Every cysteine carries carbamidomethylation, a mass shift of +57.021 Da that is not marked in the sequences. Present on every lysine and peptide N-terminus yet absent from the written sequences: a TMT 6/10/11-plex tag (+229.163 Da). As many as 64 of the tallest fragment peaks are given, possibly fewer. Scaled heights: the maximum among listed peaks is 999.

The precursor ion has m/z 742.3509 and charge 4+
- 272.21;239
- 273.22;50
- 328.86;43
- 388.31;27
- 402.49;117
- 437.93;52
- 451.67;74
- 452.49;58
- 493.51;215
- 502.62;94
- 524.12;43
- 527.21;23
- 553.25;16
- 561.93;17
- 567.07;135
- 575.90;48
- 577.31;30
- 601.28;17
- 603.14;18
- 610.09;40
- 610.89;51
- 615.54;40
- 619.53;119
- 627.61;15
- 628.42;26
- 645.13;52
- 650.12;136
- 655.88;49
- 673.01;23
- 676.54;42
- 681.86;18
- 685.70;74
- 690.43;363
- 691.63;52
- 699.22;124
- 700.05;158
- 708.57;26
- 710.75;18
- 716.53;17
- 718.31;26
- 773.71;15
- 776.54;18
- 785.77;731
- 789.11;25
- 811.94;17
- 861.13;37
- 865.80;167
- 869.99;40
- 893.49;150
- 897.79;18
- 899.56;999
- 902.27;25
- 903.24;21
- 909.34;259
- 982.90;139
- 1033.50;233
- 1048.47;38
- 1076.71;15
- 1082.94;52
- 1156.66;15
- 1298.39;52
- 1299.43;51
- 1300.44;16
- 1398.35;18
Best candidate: CHEFVTFSCPGADKGPDTDDPR, probability 0.99
Mods: only the fixed ones
Calculated mass: 2965.3740 Da
Explained intensity: 63%
Precursor neutral mass: 2965.374 Da
Matched peaks: y2 272.21 | y6 718.31 | y9++ 615.54 | y10++ 673.01 | y11++ 708.57 | y13++ 785.77 | y13+++ 524.12 | y14++ 865.80 | y15++ 909.34 | y16++ 982.90 | b2 527.21 | b3++ 328.86 | b4++ 402.49 | b5 902.27 | b5++ 451.67 | b6++ 502.62 | b7++ 575.90 | b8++ 619.53 | b20+++ 899.56 | b7-H2O++ 567.07 | b9-H2O++ 690.43 | a3 628.42

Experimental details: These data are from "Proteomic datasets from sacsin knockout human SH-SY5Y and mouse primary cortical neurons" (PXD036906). Species of origin: Mus musculus. Digestion was done with trypsin. Fragmented by CID. Expect fragment mass errors of up to 0.5 m/z.